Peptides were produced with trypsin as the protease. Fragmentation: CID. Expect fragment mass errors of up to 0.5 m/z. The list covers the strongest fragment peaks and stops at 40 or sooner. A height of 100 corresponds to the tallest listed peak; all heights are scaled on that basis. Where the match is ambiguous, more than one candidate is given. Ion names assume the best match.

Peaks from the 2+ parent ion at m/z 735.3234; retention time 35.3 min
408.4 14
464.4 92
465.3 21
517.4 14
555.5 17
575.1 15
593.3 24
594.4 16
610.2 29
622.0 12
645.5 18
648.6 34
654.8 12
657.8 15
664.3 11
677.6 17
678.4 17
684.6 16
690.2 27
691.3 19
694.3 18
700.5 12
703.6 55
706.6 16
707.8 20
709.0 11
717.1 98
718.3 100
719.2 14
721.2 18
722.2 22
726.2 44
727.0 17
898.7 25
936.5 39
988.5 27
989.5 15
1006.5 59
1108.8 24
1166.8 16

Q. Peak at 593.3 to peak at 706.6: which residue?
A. Measured gap 113.3 versus residue mass 113.1: a match to leucine or isoleucine (L/I).

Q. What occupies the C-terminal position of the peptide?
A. Lysine, written K.

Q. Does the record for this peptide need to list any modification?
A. Yes; oxidation on M3.

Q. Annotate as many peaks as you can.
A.
* 464.4 = y(4)
* 465.3 = y(4) isotope
* 593.3 = y(5)
* 706.6 = y(6)
* 726.2 = precursor-18^2+
* 936.5 = y(8)
* 988.5 = b(9)-18
* 989.5 = b(9)-18 isotope
* 1006.5 = b(9)
* 1166.8 = y(10)

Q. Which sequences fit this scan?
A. VGM[Oxidation]TEDDIEPYGK
Estimated probability: 98%

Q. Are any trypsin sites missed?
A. None were missed.

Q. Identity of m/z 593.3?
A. m/z 593.3, ion y(5), the last 5 residues (EPYGK), charge 1+.

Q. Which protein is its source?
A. Formate--tetrahydrofolate ligase (fhs, A0A1M5PPP1, Butyrivibrio fibrisolvens), residues 23 to 35.